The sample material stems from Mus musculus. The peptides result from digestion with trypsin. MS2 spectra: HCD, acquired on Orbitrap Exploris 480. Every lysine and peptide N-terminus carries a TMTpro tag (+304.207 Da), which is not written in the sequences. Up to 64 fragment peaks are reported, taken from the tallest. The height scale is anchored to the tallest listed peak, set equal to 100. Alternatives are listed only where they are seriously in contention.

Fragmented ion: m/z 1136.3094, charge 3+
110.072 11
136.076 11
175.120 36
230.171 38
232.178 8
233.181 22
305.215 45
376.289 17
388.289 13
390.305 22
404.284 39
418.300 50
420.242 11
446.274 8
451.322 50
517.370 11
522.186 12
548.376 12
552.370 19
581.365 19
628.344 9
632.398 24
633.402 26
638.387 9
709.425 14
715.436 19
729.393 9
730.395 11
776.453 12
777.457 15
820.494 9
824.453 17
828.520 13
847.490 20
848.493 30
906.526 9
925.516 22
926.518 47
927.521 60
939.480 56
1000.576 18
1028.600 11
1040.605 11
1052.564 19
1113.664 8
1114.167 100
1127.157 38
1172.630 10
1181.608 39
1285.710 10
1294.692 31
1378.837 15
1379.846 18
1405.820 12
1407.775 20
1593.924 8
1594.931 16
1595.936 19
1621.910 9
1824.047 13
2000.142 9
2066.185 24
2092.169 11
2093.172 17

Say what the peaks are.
{"y1": 451.322, "y2": 552.370, "y3": 715.436, "y4": 828.520, "y6": 1028.600, "y12": 2000.142, "y12++": 1000.576, "y14++": 1113.664, "b1": 418.300, "b2": 581.365, "b3": 638.387, "b4": 709.425, "b5": 824.453, "b6": 939.480, "b7": 1052.564, "b8": 1181.608, "b9": 1294.692, "b10": 1407.775, "a1": 390.305, "immonium Y": 136.076, "intact tag": 305.215}

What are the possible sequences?
1) IYGADDIELLPEAQNKAEIYTK	99%

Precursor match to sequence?
Calculation gives m/z 1136.3024, hence an error of +6.2 ppm.